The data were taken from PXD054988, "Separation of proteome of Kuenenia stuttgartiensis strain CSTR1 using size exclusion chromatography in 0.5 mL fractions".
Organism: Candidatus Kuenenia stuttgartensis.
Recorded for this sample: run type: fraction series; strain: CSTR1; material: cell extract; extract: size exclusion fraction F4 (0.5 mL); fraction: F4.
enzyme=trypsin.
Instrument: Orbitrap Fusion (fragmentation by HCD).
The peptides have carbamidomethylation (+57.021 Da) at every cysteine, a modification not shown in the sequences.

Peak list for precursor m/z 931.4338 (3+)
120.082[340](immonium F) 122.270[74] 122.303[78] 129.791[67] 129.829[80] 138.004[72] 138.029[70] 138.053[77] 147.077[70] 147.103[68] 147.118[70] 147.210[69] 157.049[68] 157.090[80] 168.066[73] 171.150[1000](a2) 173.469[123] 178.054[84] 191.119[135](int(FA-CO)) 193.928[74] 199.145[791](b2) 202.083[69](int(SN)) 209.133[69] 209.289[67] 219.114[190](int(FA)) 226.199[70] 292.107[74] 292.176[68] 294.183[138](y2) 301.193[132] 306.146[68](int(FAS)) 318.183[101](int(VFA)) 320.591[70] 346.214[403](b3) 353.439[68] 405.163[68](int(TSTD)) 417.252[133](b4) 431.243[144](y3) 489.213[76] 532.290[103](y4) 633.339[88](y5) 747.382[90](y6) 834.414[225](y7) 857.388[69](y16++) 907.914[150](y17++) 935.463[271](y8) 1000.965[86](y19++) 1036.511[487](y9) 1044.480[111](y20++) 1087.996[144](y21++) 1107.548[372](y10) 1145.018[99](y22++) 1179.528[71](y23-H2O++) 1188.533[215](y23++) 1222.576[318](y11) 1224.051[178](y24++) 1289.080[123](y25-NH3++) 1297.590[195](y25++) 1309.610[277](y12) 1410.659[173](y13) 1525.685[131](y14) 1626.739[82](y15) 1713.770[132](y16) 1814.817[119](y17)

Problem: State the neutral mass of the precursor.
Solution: Evaluating 3 × (m/z − 1.00728) gives 2791.280 Da.

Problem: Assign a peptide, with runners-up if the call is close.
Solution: VVFASNSSSVTSTDTSN(deam)ATTSNTTHFK
Certainty: 99%

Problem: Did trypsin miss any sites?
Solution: It has none.

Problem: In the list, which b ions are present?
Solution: b2, b3 and b4.

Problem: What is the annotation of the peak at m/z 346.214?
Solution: The m/z 346.214 peak is b3, meaning the first 3 residues (VVF), charge 1+.

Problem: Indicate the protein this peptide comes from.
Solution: S-layer protein (KsCSTR_09970, A0A6G7GLF5, Kuenenia stuttgartiensis), residues 932 to 958.